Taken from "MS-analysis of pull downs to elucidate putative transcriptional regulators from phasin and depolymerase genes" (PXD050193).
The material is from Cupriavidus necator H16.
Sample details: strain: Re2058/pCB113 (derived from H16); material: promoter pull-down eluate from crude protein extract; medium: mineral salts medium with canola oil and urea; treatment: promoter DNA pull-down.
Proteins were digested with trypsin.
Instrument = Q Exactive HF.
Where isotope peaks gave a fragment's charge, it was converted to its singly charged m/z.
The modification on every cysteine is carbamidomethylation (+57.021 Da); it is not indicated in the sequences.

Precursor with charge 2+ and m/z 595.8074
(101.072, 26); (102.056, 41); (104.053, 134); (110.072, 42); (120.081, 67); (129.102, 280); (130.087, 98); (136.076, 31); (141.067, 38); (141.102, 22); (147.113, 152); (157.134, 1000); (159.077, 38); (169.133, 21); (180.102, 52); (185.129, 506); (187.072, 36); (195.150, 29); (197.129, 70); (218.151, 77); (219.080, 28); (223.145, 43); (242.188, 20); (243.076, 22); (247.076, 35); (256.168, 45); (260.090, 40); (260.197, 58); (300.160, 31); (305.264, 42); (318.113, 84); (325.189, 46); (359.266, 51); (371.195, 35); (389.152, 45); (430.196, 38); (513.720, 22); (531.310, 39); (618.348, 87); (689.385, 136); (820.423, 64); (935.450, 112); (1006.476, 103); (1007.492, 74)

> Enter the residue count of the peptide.
Peptide length = 12 residues.

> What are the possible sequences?
ALADMASGDVLK - 99%

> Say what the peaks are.
104.053: immonium M, 129.102: y1-18, 130.087: y1-17, 141.067: internal AS-18, 147.113: y1, 157.134: a2, 159.077: internal AS, 185.129: b2, 187.072: internal AD, 219.080: internal DM-28, 242.188: y2-18, 247.076: internal DM, 256.168: b3, 260.090: internal SGD, 260.197: y2, 318.113: internal ADM, 359.266: y3, 371.195: b4, 389.152: internal ADMA, 531.310: y5, 618.348: y6, 689.385: y7, 820.423: y8, 935.450: y9

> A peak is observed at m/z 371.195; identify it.
The peak at m/z 371.195 belongs to b4, i.e. the first 4 residues (ALAD), charge 1+.

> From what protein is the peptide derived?
Predicted redox protein, regulator of disulfide-bond formation (H16_A2760, Q0K832), residues 24 to 35.

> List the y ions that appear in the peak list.
y1, y2, y3, y5, y6, y7, y8 and y9.

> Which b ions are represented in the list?
b2, b3 and b4.